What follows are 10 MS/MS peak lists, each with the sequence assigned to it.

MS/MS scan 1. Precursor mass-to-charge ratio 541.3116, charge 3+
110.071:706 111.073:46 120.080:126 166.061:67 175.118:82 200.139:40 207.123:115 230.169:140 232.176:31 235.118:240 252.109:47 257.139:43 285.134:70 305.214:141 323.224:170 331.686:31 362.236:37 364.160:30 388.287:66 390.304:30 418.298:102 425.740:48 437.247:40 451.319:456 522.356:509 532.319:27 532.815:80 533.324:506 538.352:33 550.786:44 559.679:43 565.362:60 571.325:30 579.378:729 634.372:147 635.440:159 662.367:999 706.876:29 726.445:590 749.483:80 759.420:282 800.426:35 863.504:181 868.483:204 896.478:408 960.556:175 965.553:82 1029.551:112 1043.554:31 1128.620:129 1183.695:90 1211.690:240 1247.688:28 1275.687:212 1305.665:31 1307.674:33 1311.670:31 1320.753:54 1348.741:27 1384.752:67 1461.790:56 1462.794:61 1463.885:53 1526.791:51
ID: [TMTpro]-LDEPHFGAK[TMTpro]
Estimated confidence: very high, 99%
Modified residues: a TMTpro tag on the N-terminus and a TMTpro tag on K9 | Calculated monoisotopic mass: 1620.9121 Da | Share of listed intensity explained: 72% | Cleavages seen: 8 of 8 | From protein: Protein phosphatase 1L (Ppm1l, Q8BHN0) | Protein's organism: Mus musculus
Fragment annotation: 110.071 is H immonium | 111.073 is H immonium isotope | 120.080 is F immonium | 207.123 is int PH-CO | 235.118 is int PH | 257.139 is int HF-CO | 285.134 is int HF | 305.214 is tag ion | 364.160 is int EPH | 390.304 is a1 | 418.298 is b1 | 451.319 is y1 | 522.356 is y2 | 533.324 is b2 | 550.786 is b7^2+ | 579.378 is y3 | 634.372 is a3 | 662.367 is b3 | 726.445 is y4 | 759.420 is b4 | 863.504 is y5 | 868.483 is a5 | 896.478 is b5 | 960.556 is y6 | 1043.554 is b6

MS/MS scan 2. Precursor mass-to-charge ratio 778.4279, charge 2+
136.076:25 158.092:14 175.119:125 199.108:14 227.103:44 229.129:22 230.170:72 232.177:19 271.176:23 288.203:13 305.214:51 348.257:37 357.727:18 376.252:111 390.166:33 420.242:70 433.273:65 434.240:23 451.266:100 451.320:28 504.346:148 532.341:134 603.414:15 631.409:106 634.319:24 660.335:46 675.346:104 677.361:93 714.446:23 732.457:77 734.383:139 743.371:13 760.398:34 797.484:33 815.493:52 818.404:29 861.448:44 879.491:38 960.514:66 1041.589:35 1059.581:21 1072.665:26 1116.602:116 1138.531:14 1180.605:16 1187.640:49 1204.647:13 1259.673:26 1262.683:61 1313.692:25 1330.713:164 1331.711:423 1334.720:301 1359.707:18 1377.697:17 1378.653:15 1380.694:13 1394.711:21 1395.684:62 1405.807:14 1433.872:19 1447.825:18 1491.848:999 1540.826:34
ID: [TMTpro]-AGVVTM[Oxidation]PEYLR
Estimated confidence: very high, 99%
Modified residues: a TMTpro tag on the N-terminus and oxidation on M6 | Calculated monoisotopic mass: 1554.8401 Da | Share of listed intensity explained: 37% | Cleavages seen: 9 of 10 | From protein: Sodium/glucose cotransporter 1 (Slc5a1, Q8C3K6) | Protein's organism: Mus musculus
Fragment annotation: 136.076 is Y immonium | 158.092 is y1-NH3 | 175.119 is y1 | 271.176 is y2-NH3 | 288.203 is y2 | 305.214 is tag ion | 348.257 is a1 | 376.252 is b1 | 390.166 is int PEY | 433.273 is b2 | 434.240 is y3-NH3 | 451.266 is y3 | 504.346 is a3 | 532.341 is b3 | 603.414 is a4 | 631.409 is b4 | 660.335 is y5-NH3 | 677.361 is y5 | 714.446 is b5-H2O | 732.457 is b5 | 760.398 is y6-CH4SO | 815.493 is b6-CH4SO | 861.448 is y7-CH4SO | 879.491 is b6 | 960.514 is y8-CH4SO | 1041.589 is b8-CH4SO | 1059.581 is y9-CH4SO | 1116.602 is y10-CH4SO | 1180.605 is y10 | 1204.647 is b9-CH4SO

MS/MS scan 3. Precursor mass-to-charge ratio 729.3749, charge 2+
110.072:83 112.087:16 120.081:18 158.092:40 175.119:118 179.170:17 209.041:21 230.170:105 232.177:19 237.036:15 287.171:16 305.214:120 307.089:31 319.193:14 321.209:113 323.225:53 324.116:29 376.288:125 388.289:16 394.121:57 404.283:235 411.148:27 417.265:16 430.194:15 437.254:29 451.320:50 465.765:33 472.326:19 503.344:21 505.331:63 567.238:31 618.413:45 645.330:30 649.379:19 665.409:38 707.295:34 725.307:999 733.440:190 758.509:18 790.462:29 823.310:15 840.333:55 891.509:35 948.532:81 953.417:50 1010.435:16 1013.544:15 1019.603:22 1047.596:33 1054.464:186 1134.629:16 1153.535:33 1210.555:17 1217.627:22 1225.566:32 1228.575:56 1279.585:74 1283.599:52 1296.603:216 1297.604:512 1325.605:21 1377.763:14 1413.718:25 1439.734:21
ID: [+304.2071]-VTIDGTGVSC[+45.9877]R
Estimated confidence: high, 90%
From protein: Tensin-2 (Tns2, Q8CGB6) | Protein's organism: Mus musculus
Fragment annotation: 112.087 is R-NH3 immonium | 158.092 is y1-NH3 | 175.119 is y1 | 209.041 is int SC[+45.9877]-CO | 237.036 is int SC[+45.9877] | 305.214 is tag ion | 307.089 is y2-NH3 | 324.116 is y2 | 376.288 is a1 | 394.121 is y3-NH3 | 404.283 is b1 | 411.148 is y3 | 505.331 is b2 | 567.238 is y5 | 618.413 is b3 | 707.295 is y7-H2O | 725.307 is y7 | 733.440 is b4 | 790.462 is b5 | 823.310 is y8-NH3 | 840.333 is y8 | 891.509 is b6 | 948.532 is b7 | 953.417 is y9 | 1019.603 is a8 | 1047.596 is b8 | 1054.464 is y10 | 1134.629 is b9

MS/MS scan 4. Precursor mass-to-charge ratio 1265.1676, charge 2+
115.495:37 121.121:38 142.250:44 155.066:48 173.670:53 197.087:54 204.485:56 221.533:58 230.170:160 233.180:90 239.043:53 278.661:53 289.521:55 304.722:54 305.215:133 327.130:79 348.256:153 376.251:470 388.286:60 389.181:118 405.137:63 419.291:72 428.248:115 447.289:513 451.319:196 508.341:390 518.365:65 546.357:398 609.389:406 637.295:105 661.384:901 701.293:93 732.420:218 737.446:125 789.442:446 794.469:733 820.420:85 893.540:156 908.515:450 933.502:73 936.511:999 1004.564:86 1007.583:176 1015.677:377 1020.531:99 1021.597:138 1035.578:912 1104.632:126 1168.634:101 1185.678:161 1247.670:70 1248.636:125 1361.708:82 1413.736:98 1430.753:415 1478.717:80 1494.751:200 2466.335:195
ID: [TMTpro]-AAVDAGFVPNDM[Oxidation]QVGQTGK[TMTpro]
Estimated confidence: very high, 99%
Modified residues: a TMTpro tag on the N-terminus, oxidation on M12 and a TMTpro tag on K19 | Calculated monoisotopic mass: 2528.3190 Da | Share of listed intensity explained: 78% | Cleavages seen: 16 of 18 | From protein: Electron transfer flavoprotein subunit alpha, mitochondrial (Etfa, Q99LC5) | Protein's organism: Mus musculus
Fragment annotation: 305.215 is tag ion | 327.130 is int PND | 348.256 is a1 | 376.251 is b1 | 419.291 is a2 | 447.289 is b2 | 451.319 is y1 | 508.341 is y2 | 518.365 is a3 | 546.357 is b3 | 609.389 is y3 | 661.384 is b4 | 701.293 is int PNDM[Oxidation]QV | 732.420 is b5 | 737.446 is y4 | 789.442 is b6 | 794.469 is y5 | 893.540 is y6 | 908.515 is a7 | 936.511 is b7 | 1004.564 is y7-NH3 | 1007.583 is a8 | 1021.597 is y7 | 1035.578 is b8 | 1104.632 is y8-CH4SO | 1168.634 is y8 | 1361.708 is b11 | 1430.753 is y11-CH4SO | 1494.751 is y11

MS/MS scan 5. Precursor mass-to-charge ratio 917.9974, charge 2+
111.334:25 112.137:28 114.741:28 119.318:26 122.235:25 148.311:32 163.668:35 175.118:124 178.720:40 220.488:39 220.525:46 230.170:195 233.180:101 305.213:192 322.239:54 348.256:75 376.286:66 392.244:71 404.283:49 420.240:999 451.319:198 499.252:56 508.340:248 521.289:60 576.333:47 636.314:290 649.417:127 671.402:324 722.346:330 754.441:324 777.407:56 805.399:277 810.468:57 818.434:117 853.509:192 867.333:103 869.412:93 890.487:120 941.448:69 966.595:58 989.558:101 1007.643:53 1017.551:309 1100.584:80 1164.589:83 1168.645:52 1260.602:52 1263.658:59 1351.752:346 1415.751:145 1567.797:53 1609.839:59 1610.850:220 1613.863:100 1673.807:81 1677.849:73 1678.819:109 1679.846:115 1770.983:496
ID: [TMTpro]-DPSSNIVM[Oxidation]YGK[TMTpro]
Estimated confidence: very high, 99%
Modified residues: a TMTpro tag on the N-terminus, oxidation on M8 and a TMTpro tag on K11 | Calculated monoisotopic mass: 1833.9792 Da | Share of listed intensity explained: 54% | Cleavages seen: 6 of 10 | From protein: EP1 (Lypd8l, Q6YI28) | Protein's organism: Mus musculus
Fragment annotation: 305.213 is tag ion | 392.244 is a1 | 420.240 is b1 | 451.319 is y1 | 499.252 is int PSSNI | 508.340 is y2 | 576.333 is a3 | 671.402 is y3 | 754.441 is y4-CH4SO | 777.407 is a5 | 805.399 is b5 | 818.434 is y4 | 853.509 is y5-CH4SO | 966.595 is y6-CH4SO | 989.558 is a7 | 1017.551 is b7 | 1100.584 is b8-CH4SO | 1164.589 is b8 | 1263.658 is b9-CH4SO | 1351.752 is y10-CH4SO | 1415.751 is y10

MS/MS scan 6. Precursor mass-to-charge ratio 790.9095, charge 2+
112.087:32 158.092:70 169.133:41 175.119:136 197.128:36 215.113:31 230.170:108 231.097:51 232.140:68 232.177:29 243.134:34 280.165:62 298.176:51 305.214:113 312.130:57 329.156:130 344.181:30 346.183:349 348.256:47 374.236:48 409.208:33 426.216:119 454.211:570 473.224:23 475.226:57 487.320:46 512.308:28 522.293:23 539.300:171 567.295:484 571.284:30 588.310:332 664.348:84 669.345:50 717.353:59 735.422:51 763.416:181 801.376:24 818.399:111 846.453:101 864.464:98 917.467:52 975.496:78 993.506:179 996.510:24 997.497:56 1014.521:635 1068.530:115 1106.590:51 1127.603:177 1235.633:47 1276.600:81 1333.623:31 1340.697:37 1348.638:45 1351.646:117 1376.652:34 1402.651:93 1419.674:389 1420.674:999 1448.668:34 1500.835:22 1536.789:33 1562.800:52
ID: [+304.2071]-C[+45.9877]LPVTELENGR
Estimated confidence: high, 90%
From protein: Complement factor H (Cfh, P06909) | Protein's organism: Mus musculus
Fragment annotation: 112.087 is R-NH3 immonium | 158.092 is y1-NH3 | 169.133 is int PV-CO | 175.119 is y1 | 197.128 is int PV | 215.113 is y2-NH3 | 231.097 is int TE | 232.140 is y2 | 243.134 is int EL | 280.165 is int PVT-H2O | 298.176 is int PVT | 305.214 is tag ion | 329.156 is y3-NH3 | 344.181 is int TEL | 346.183 is y3 | 426.216 is a1 | 454.211 is b1 | 473.224 is int TELE | 475.226 is y4 | 539.300 is a2 | 567.295 is b2 | 571.284 is y5-NH3 | 588.310 is y5 | 664.348 is b3 | 669.345 is int PVTELE | 717.353 is y6 | 735.422 is a4 | 763.416 is b4 | 801.376 is y7-NH3 | 818.399 is y7 | 846.453 is b5-H2O | 864.464 is b5 | 917.467 is y8 | 975.496 is b6-H2O | 993.506 is b6 | 996.510 is y9-H2O | 997.497 is y9-NH3 | 1014.521 is y9 | 1106.590 is b7 | 1127.603 is y10 | 1235.633 is b8

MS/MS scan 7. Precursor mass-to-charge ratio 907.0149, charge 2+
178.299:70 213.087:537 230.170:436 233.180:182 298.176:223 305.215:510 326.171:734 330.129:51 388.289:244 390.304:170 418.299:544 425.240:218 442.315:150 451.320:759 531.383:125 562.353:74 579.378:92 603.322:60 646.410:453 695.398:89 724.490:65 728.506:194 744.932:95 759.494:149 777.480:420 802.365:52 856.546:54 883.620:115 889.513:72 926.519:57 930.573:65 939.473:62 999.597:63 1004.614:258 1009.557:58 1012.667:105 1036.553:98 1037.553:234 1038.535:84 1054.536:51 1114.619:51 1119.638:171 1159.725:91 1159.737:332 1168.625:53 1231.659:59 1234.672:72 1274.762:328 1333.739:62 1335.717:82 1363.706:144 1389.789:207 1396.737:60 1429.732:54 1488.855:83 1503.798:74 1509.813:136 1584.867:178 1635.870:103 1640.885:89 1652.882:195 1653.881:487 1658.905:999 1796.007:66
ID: [+304.2071]-LIDLC[+45.9877]QPTQK[+304.2071]
Estimated confidence: high, 90%
From protein: Structural maintenance of chromosomes protein 1A (Smc1a, Q9CU62) | Protein's organism: Mus musculus
Fragment annotation: 305.215 is tag ion | 390.304 is a1 | 418.299 is b1 | 451.320 is y1 | 531.383 is b2 | 562.353 is y2-NH3 | 579.378 is y2 | 646.410 is b3 | 759.494 is b4 | 777.480 is y4 | 1036.553 is b6 | 1054.536 is y6

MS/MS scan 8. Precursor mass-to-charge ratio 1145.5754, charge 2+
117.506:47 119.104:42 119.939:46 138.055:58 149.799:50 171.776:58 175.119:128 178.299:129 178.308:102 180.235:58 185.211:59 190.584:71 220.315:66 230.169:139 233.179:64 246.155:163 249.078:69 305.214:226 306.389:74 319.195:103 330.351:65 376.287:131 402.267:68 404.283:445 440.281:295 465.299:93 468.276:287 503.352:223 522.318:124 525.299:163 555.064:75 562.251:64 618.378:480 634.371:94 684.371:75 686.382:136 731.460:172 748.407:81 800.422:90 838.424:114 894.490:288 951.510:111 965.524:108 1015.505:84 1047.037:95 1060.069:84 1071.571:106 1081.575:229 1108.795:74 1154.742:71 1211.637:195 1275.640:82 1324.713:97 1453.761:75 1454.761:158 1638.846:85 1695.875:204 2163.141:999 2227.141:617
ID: [TMTpro]-YGM[Oxidation]TEIGM[Oxidation]ALSNPLTEAR
Estimated confidence: high, 90%
Modified residues: a TMTpro tag on the N-terminus, oxidation on M3 and oxidation on M8 | Calculated monoisotopic mass: 2289.1306 Da | Share of listed intensity explained: 27% | Cleavages seen: 8 of 17 | From protein: Malonate--CoA ligase ACSF3, mitochondrial (Acsf3, Q3URE1) | Protein's organism: Mus musculus
Fragment annotation: 175.119 is y1 | 246.155 is y2 | 305.214 is tag ion | 440.281 is a1 | 468.276 is b1 | 525.299 is b2 | 686.382 is y6 | 800.422 is y7 | 838.424 is b5-CH4SO | 951.510 is b6-CH4SO | 1015.505 is b6 | 1071.571 is y10 | 1211.637 is y12-CH4SO | 1275.640 is y12 | 1324.713 is y13-CH4SO | 1453.761 is y14-CH4SO

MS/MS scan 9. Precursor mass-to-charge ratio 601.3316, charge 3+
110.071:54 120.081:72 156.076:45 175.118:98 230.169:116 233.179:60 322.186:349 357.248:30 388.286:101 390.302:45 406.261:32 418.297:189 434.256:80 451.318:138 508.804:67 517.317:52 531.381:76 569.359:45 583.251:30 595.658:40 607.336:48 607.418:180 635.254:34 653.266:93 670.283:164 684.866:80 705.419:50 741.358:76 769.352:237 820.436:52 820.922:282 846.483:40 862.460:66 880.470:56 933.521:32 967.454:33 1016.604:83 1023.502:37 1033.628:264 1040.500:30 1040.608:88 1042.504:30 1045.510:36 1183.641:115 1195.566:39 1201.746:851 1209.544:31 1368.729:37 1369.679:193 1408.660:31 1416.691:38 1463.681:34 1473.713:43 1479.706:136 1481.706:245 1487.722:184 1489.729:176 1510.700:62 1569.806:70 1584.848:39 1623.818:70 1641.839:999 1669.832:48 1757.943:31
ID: [+304.2071]-EC[+45.9877]SVPTLDRK[+304.2071]
Estimated confidence: high, 90%
From protein: Complement factor H (Cfh, P06909) | Protein's organism: Mus musculus
Fragment annotation: 406.261 is a1 | 434.256 is b1 | 451.318 is y1 | 508.804 is y6-NH3^2+ | 517.317 is y6^2+ | 583.251 is b2 | 595.658 is precursor-NH3^3+ | 607.418 is y2 | 670.283 is b3 | 684.866 is y9^2+ | 705.419 is y3-NH3 | 741.358 is a4 | 769.352 is b4 | 967.454 is b6 | 1016.604 is y6-NH3 | 1033.628 is y6 | 1195.566 is b8 | 1368.729 is y9

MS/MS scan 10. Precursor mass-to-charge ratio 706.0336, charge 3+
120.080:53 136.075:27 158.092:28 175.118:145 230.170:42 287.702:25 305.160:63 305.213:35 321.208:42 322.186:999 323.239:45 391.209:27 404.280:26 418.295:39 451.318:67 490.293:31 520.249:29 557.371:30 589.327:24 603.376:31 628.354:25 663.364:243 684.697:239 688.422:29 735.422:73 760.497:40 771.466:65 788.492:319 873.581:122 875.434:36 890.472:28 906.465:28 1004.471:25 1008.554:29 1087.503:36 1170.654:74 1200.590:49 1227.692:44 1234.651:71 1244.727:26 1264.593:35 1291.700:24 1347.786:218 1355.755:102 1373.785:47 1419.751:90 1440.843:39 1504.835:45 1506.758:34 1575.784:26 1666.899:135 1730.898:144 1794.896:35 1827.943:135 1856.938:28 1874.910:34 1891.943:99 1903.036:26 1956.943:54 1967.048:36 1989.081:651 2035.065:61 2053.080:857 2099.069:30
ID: [TMTpro]-IRVDIM[Oxidation]ENQIM[Oxidation]DFR
Estimated confidence: very high, 99%
Modified residues: a TMTpro tag on the N-terminus, oxidation on M6 and oxidation on M11 | Calculated monoisotopic mass: 2115.0777 Da | Share of listed intensity explained: 42% | Cleavages seen: 8 of 13 | From protein: Glutathione S-transferase Mu 5 (Gstm5, P48774) | Protein's organism: Mus musculus
Fragment annotation: 120.080 is F immonium | 158.092 is y1-NH3 | 175.118 is y1 | 287.702 is b2^2+ | 305.160 is y2-NH3 | 305.213 is tag ion | 322.186 is y2 | 418.295 is b1 | 520.249 is y4-CH4SO | 557.371 is b2-NH3 | 589.327 is b7^2+ | 684.697 is precursor-CH4SO^3+ | 760.497 is a4 | 771.466 is b4-NH3 | 788.492 is b4 | 875.434 is y7-CH4SO | 1004.471 is y8-CH4SO | 1227.692 is b8-CH4SO | 1264.593 is y10-CH4SO | 1291.700 is b8 | 1355.755 is b9-CH4SO | 1419.751 is b9 | 1730.898 is b12-CH4SO | 1794.896 is b12

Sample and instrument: Sampled organism(s): Mus musculus. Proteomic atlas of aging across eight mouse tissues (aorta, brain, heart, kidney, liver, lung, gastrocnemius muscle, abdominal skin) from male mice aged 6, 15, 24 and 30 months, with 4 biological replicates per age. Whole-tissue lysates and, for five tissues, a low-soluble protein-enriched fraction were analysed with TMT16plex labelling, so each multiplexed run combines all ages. Digest: trypsin. These spectra were measured on Orbitrap Fusion Lumos.